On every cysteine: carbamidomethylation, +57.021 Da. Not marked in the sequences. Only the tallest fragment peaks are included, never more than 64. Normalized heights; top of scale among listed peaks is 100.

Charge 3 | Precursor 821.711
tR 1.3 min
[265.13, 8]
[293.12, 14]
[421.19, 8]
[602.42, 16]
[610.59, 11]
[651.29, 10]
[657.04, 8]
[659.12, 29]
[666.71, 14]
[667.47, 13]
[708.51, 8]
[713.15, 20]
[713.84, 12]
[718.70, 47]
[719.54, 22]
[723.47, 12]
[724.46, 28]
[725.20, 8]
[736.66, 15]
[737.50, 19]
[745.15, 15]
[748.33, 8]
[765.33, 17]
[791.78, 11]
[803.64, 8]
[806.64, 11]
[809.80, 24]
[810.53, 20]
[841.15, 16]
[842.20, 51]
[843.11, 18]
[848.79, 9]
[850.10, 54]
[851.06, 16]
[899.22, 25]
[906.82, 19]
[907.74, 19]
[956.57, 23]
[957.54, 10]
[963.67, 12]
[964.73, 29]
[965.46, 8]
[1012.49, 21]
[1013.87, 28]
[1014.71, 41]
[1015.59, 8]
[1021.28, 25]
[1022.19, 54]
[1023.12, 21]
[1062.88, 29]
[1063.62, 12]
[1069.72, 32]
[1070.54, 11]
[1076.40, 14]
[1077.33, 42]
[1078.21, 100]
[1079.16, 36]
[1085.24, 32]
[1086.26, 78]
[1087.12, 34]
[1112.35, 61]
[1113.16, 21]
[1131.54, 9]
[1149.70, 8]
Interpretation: YEQDDNP[Oxidation]LGVIGSFTYTEKDR
P(correct): 35%
Measured neutral mass: 2462.111 Da
Interpreted peaks:
- a2, 265.13
- b2, 293.12
- b3, 421.19
- y10(2+), 602.42
- b5, 651.29
- y11(2+) or b12(2+), 659.12
- y12(2+), 708.51
- y19(3+), 724.46
- b6-NH3, 748.33
- b6, 765.33
- y15(2+), 850.10
- y16(2+), 906.82
- y17(2+), 964.73
- b18-H2O(2+), 1014.71
- y18(2+), 1022.19
- y19(2+), 1086.26

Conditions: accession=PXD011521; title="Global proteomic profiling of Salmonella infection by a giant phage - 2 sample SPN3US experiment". Enzyme used for proteolysis: trypsin. Mass spectrometer: LTQ Orbitrap Velos. Fragments were measured at unit resolution, so match them within 0.5 m/z.